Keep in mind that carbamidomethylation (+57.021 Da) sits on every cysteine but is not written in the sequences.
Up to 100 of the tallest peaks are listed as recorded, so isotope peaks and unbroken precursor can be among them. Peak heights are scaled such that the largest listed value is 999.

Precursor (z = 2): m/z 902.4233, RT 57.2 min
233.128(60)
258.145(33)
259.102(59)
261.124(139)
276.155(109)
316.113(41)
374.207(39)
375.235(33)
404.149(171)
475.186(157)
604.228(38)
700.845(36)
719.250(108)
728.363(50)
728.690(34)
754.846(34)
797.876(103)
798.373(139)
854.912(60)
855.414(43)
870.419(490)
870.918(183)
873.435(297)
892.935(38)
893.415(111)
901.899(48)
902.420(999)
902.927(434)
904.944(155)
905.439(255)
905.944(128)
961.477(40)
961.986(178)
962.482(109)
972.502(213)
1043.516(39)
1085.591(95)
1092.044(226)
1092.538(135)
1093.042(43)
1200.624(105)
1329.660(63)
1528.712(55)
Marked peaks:
m/z 276.155: y2
m/z 873.435: y8
m/z 972.502: y9
m/z 1085.591: y10
m/z 1200.624: y11
m/z 1329.660: y12
m/z 700.845: y13(2+)
m/z 404.149: b3
m/z 475.186: b4
m/z 604.228: b5
m/z 719.250: b6
m/z 1528.712: b14
m/z 258.145: y2-H2O
m/z 261.124: a2
m/z 870.419: precursor-CH4SO(2+)
m/z 893.415: precursor-H2O(2+)
m/z 902.420: precursor(2+)
m/z 316.113: int. DAE
m/z 870.918: precursor-CH4SO(2+) 13C
m/z 902.927: precursor(2+) 13C
Ranking:
1. [Formyl]-M[Oxidation]LDAEDIVGTARPDEK, probability 0.25
Measured neutral mass: 1802.832 Da

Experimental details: Sampled organism(s): Mus musculus. Sample details: extract: anion exchange (Resource Q) protein complex fraction, SDS-PAGE lane in-gel digest. Protein cleavage by trypsin. Instrument and fragmentation method: Q Exactive, HCD.